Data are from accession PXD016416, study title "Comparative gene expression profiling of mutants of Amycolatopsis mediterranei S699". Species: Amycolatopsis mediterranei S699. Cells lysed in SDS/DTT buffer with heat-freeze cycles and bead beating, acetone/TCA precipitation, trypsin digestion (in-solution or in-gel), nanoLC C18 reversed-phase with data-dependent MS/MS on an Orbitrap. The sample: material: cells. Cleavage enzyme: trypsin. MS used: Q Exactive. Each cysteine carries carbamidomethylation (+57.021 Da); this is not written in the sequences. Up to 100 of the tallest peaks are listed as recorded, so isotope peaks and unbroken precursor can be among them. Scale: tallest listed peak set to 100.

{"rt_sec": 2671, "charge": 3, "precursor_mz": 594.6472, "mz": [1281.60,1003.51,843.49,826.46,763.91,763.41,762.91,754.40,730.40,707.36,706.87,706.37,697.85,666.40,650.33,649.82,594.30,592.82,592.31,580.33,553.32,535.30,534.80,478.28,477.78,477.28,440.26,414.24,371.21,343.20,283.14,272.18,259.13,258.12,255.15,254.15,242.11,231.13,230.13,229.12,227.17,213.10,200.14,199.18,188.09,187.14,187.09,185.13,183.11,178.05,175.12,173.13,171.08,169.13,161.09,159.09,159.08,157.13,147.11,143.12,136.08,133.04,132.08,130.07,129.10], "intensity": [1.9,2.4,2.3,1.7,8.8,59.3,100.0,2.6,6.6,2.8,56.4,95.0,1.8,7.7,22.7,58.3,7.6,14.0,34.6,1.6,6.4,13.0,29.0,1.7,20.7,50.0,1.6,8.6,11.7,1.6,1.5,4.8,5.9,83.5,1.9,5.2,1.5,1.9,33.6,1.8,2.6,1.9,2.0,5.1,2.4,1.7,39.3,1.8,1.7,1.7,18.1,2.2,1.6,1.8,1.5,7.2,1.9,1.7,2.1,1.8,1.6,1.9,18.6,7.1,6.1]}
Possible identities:
* AWLLDDDGNVIRPAAR (secure, 99%)
Chemical formula: C78H124N24O24
Error: -1.3 ppm
Intensity explained: 84%
From protein: Peroxynitrite isomerase (RAM_46240, A0A9R0UEC6)
Residues: 96-111
Protein's organism: Amycolatopsis mediterranei
Precursor neutral mass: 1780.920 Da
Peak annotations:
m/z 159.09: Imm-W
m/z 175.12: y1
m/z 199.18: internal LL-CO
m/z 227.17: internal LL
m/z 229.12: internal LD
m/z 230.13: a2
m/z 231.13: a2 isotope
m/z 258.12: b2
m/z 259.13: b2 isotope
m/z 371.21: b3
m/z 414.24: y4
m/z 440.26: y8-NH3++
m/z 477.28: y9++
m/z 477.78: y9++ isotope
m/z 478.28: y9++ 2nd isotope
m/z 534.80: y10++
m/z 535.30: y10++ isotope
m/z 553.32: y5-NH3
m/z 592.31: y11++
m/z 592.82: y11++ isotope
m/z 649.82: y12++
m/z 650.33: y12++ isotope
m/z 666.40: y6-NH3
m/z 697.85: y13-NH3++
m/z 706.37: y13++
m/z 706.87: y13++ isotope
m/z 707.36: y13++ 2nd isotope
m/z 754.40: y14-NH3++
m/z 762.91: y14++
m/z 763.41: y14++ isotope
m/z 763.91: y14++ 2nd isotope